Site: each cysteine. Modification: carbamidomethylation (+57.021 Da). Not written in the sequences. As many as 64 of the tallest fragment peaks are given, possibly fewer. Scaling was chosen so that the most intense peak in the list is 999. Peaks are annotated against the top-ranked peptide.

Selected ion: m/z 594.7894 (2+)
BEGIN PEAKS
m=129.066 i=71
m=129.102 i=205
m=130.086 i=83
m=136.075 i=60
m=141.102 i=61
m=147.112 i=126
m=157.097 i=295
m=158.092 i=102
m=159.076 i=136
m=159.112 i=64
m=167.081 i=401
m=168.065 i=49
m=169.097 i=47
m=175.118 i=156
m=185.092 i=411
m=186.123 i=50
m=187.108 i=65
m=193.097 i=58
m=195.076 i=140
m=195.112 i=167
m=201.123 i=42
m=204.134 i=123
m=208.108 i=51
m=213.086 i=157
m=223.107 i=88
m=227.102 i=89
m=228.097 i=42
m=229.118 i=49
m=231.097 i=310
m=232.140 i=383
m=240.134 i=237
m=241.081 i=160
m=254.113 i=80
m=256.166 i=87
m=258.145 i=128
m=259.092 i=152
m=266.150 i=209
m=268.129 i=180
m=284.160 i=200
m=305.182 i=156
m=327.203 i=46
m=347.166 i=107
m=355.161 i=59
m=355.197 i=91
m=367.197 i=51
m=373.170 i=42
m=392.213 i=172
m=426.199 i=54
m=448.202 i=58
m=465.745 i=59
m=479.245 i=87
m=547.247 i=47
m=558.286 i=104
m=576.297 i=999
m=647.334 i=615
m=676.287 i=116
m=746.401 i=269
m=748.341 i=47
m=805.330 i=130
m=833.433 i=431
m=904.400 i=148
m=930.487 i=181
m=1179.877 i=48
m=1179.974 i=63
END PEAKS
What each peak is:
  576.30 y6+
  647.33 y7+
  833.43 y9+
  185.09 int(PS)
  167.08 int(PS-H2O)
  231.10 a2+
  157.10 int(PS-CO)
  746.40 y8+
  240.13 int(SVA-H2O)
  266.15 int(PSV-H2O)
  129.10 y1-H2O+
  284.16 int(PSV)
  930.49 y10+
  392.21 y4+
  241.08 b2-H2O+
  305.18 y3+
  259.09 b2+
  159.08 int(TG)
  258.15 int(SVA)
  147.11 y1+
  204.13 y2+
  558.29 y6-H2O+
  355.20 int(PSVA)
  227.10 int(EP)
  479.25 y5+
  130.09 y1-NH3+
  187.11 y2-NH3+
  141.10 int(AP-CO)
  465.75 y10++
  186.12 y2-H2O+
  169.10 int(AP)
  373.17 int(PSST)
Best hit: EEPSVAPSSTGK
Assignment confidence: firm
Chemical formula: C49H81N13O21
Precursor error: -2.3 ppm
Explained intensity: 69%
Backbone bonds with an ion: 10 of 11
From protein: NADH dehydrogenase [ubiquinone] 1 alpha subcomplex assembly factor 2 (NDUFAF2, Q8N183)
Position in protein: 141-152
Organism: Homo sapiens
Precursor neutral mass: 1187.564 Da
Order not fixed by the main ion series: none

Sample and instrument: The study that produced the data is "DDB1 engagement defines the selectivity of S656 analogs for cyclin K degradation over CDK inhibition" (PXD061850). The sample was sourced from Homo sapiens. Experimental condition: strain: OCI-AML5; material: cells. Proteins were cut into peptides with trypsin. Setup: Q Exactive HF, HCD.